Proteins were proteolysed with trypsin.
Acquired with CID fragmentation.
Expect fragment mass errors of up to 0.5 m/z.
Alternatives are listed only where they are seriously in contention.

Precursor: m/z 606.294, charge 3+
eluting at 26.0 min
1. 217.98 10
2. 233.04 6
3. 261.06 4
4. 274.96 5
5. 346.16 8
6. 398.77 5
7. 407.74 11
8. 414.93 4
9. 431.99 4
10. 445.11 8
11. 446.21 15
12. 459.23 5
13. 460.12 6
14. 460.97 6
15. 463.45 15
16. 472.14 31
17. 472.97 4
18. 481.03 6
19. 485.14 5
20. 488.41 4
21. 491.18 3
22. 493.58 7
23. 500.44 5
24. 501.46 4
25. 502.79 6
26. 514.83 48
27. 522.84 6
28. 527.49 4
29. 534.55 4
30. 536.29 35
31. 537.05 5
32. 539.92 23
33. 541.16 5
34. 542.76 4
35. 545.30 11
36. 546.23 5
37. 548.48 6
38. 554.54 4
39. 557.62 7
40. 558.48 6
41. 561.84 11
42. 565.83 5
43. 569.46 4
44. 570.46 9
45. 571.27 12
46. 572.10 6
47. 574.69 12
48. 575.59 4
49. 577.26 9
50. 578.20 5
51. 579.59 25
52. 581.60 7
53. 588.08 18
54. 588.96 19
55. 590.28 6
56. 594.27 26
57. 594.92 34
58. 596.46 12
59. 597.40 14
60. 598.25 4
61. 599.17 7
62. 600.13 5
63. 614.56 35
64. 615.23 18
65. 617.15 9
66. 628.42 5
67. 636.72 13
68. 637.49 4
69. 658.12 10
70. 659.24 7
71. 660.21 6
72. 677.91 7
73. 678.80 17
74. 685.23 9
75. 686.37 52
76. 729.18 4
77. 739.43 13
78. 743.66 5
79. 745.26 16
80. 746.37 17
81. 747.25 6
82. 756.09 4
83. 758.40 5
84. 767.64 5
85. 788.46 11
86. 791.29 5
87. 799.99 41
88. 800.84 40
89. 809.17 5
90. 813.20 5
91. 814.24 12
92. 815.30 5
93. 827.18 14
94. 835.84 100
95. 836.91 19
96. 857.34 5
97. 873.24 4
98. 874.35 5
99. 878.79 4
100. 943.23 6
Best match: RQAEEAEEQSNVN[+0.9840]LAK
Confidence in the match: 75%
Alternative assignments: something else (25%)
Precursor neutral mass: 1815.860 Da
Assignments: y2 at 217.98, b7++ at 407.74, y4 at 446.21, b8++ at 472.14, b4 at 485.14, b9++ at 536.29, y5 at 545.30, y5 M+1 at 546.23, b10++ at 579.59, b11++ at 636.72, b6 at 685.23, b12++ at 686.37, y7 at 746.37, y7 M+1 at 747.25, b7 at 814.24, b7 M+1 at 815.30, b15++ at 835.84, y8 at 874.35